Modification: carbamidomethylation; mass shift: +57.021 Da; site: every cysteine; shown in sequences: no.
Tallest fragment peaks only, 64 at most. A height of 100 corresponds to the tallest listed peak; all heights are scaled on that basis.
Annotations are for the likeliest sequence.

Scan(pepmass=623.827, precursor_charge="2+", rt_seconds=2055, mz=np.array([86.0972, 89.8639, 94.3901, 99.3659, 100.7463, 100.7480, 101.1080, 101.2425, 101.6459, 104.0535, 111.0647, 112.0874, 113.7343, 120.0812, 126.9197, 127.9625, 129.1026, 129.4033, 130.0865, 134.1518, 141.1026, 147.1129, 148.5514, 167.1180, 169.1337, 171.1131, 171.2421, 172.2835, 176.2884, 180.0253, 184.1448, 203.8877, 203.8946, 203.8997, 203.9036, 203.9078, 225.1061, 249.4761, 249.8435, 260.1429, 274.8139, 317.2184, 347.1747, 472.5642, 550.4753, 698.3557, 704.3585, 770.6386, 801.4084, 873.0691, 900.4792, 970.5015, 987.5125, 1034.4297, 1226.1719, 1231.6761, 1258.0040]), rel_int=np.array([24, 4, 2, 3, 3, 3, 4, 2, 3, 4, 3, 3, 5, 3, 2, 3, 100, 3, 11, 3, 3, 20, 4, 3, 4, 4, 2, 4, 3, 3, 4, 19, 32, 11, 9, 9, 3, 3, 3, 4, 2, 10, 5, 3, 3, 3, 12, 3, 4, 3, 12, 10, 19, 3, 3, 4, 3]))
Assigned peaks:
147.1129 → y1
317.2184 → y3
704.3585 → y7
900.4792 → y9
987.5125 → y10
260.1429 → b2
347.1747 → b3
129.1026 → y1-H2O
130.0865 → y1-NH3
101.1080 → a1
86.0972 → imm(L/I)
104.0535 → imm(M)
Peptide call: KMSPVSNADGLK
Assignment confidence: good, 90%
Competing matches: -
Calculated mass: 1245.6387 Da
Share of listed intensity explained: 52%
Neutral mass: 1245.639 Da

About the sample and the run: Protein digestion was performed with trypsin. Run on Q Exactive.